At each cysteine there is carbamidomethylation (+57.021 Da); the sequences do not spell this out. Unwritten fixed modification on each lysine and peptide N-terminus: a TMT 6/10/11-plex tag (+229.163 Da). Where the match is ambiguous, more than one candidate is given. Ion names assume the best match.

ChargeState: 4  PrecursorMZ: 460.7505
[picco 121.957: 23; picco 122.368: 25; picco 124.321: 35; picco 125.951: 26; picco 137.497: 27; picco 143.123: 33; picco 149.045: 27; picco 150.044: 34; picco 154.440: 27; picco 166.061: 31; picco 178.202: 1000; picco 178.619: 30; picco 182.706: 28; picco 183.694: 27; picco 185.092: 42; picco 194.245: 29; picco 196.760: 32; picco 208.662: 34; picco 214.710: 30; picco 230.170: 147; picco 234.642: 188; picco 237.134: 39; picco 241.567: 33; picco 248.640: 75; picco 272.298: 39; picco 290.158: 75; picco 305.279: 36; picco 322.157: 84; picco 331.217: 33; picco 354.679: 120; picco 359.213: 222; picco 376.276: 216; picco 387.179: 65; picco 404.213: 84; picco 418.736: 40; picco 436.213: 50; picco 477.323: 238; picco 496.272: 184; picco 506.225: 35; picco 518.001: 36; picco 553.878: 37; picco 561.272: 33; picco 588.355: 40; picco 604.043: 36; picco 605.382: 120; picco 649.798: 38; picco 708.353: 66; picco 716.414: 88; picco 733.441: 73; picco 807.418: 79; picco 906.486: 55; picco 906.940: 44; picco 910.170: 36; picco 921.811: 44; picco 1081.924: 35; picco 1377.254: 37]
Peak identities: 230.17 (whole tag), 248.64 (b2++), 322.16 (b3++), 331.22 (a1), 359.21 (b1), 376.28 (y1), 436.21 (b5++), 477.32 (y2), 496.27 (b2), 588.36 (y3-NH3), 605.38 (y3), 708.35 (b4-CH4SO), 716.41 (y4-NH3), 733.44 (y4), 807.42 (b5-CH4SO), 906.49 (b6-CH4SO)
Sequence: EHM[Oxidation]EVVHQQTK 99%
Modified residues: oxidation on M3
Explained intensity: 40%
Bonds covered: 8 of 10
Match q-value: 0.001
Source protein: XIAP-associated factor 1 (Xaf1, Q5NBU8)
Residues: 48-58
Species: Mus musculus
Observed mass: 1838.973 Da
Residues the ladder does not order: E4-V5, V6-H7

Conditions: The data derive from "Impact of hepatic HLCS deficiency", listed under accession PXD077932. Sampled organism(s): Mus musculus. Experimental condition: run type: fraction series; material: liver; genotype: Hlcs floxed; time: 24 h fasted; tmt mix: eGFP-injected control and iCre-injected Hlcs liver knockout; fraction: 23. Proteolytic enzyme: trypsin. The peptide ions were fragmented by HCD; the mass spectrometer was Orbitrap Fusion Lumos.